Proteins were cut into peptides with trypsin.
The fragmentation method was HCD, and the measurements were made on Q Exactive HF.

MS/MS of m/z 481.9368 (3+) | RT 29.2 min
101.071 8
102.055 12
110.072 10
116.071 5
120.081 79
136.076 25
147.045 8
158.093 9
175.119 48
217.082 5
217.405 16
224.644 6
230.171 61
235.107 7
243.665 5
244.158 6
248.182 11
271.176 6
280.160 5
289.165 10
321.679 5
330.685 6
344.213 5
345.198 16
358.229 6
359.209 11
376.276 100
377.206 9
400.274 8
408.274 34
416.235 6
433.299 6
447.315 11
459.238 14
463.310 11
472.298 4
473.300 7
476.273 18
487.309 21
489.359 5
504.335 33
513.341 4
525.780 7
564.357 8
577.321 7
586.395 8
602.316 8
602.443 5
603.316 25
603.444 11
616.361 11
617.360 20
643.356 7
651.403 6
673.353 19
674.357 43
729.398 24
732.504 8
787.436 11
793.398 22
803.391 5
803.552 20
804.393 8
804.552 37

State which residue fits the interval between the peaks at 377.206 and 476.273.
The gap amounts to 99.067; the matching residue is valine (V) at residue mass 99.068.

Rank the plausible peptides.
(+229.16)-M(+15.99)VTTDFQK(+229.16), probability 99%

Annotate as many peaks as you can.
376.28 (y1), 504.34 (y2), 651.40 (y3), 377.21 (b1), 476.27 (b2), 577.32 (b3), 793.40 (b5), 487.31 (y2-NH3), 244.16 (y2-NH3 2+), 729.40 (b5-CH4SO), 101.07 (imm(Q)), 120.08 (imm(F)), 230.17 (intact tag)

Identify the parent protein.
Proteasome subunit beta type-3 (Psmb3, P40112), residues 34 to 41; number of other genes with the same peptide: 3.

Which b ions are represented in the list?
b1, b2, b3 and b5.